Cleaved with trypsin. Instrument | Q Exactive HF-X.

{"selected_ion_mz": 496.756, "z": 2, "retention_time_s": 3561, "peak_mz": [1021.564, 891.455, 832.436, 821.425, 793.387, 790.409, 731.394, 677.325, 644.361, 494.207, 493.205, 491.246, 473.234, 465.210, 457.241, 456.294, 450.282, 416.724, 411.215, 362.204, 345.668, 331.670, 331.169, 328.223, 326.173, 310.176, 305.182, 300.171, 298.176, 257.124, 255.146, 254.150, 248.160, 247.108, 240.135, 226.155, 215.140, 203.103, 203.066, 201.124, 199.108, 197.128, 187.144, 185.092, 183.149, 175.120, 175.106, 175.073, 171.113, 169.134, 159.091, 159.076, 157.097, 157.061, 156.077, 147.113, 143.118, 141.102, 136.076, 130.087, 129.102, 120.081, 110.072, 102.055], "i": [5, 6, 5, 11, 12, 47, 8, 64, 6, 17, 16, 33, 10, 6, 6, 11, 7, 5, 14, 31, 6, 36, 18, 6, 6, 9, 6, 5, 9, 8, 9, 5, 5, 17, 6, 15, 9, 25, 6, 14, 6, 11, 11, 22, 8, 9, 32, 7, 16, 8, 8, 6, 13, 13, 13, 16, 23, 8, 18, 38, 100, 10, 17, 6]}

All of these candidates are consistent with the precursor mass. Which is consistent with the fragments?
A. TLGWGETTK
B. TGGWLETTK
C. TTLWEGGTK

C
The b and y ions that match come to 4 for A, 4 for B and 9 for C.

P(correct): 99%
Interpreted peaks: 102.055 -> Imm-E, 129.102 -> y1-18, 130.087 -> y1-17, 147.113 -> y1, 159.091 -> Imm-W, 175.106 -> a2, 185.092 -> b2-18, 203.103 -> b2, 248.160 -> y2, 298.176 -> b3-18, 305.182 -> y3, 362.204 -> y4, 473.234 -> y5-18, 491.246 -> y5, 677.325 -> y6, 790.409 -> y7, 891.455 -> y8